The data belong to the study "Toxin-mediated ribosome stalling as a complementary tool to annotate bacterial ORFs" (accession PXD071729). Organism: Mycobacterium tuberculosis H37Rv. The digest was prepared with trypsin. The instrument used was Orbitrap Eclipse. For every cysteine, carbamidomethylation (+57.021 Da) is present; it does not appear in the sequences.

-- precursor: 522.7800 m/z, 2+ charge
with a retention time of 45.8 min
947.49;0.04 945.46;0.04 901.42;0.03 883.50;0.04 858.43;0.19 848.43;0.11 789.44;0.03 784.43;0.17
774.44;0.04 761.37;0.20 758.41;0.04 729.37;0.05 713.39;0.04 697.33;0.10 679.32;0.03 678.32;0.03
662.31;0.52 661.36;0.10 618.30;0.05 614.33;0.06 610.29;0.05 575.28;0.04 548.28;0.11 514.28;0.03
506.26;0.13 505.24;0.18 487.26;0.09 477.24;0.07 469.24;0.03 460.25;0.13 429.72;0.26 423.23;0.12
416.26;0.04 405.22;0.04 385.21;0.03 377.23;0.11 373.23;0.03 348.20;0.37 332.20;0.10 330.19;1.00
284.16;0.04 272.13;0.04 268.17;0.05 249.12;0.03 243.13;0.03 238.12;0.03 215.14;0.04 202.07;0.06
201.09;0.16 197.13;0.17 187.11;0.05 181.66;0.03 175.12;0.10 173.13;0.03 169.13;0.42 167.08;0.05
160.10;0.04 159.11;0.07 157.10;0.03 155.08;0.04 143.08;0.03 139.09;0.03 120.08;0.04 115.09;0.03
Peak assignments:
mz,ion
175.12,y1
416.26,y3
678.32,y5
848.43,y7
947.49,y8
197.13,b2
268.17,b3
514.28,b5
614.33,y5-CH4SO
713.39,y6-CH4SO
784.43,y7-CH4SO
883.50,y8-CH4SO
169.13,a2
Top hit: PVAVM(ox)DQLR
Probability correct: 80%
Lower-ranked matches: none